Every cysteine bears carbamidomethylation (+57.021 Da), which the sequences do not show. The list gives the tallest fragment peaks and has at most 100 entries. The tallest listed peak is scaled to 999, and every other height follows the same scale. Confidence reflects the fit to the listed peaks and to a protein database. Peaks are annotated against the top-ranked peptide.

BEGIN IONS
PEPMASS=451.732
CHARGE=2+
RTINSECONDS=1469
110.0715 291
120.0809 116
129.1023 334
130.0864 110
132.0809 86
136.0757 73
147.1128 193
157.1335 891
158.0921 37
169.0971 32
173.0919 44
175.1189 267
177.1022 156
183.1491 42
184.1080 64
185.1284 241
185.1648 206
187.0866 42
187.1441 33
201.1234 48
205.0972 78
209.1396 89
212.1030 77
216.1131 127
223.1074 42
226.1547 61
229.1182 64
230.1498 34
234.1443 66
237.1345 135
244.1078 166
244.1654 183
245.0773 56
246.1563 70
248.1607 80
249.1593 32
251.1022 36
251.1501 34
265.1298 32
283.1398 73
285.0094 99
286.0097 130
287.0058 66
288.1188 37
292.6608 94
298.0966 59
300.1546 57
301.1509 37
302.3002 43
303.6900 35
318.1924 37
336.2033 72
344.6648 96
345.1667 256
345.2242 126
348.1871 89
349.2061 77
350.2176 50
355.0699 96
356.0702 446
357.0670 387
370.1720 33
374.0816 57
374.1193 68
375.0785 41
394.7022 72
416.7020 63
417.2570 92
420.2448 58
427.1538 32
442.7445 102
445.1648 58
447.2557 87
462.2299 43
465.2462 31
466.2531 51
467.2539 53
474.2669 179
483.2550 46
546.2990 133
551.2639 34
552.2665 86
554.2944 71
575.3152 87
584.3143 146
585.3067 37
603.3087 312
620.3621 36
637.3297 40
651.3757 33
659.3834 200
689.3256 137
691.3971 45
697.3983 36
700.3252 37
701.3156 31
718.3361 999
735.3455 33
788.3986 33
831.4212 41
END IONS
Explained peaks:
157.1335: a2
158.0921: y1-NH3
175.1189: y1
185.1284: b2
246.1563: y2
300.1546: b3
345.2242: y3
374.1193: internal-DEE
474.2669: y4
603.3087: y5
700.3252: y6-H2O
701.3156: y6-NH3
718.3361: y6
831.4212: y7
Possible identities:
1) ALDEEVAR, probability 99%
Modifications: none | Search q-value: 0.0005 | Protein: adenosylhomocysteinase (A0A0F7SM14) | Precursor neutral mass: 901.449 Da | Order not fixed by the main ion series: none

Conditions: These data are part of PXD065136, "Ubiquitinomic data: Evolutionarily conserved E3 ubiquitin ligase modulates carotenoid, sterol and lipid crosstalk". Sampled organism(s): Phaffia rhodozyma. Experimental condition: strain: CBS 6938; material: cells; time: 12 h culture; extract: K-ε-GG ubiquitin remnant peptide enrichment. Protease for the digest: trypsin. The instrument in this experiment was Q Exactive HF-X; ions were fragmented by HCD.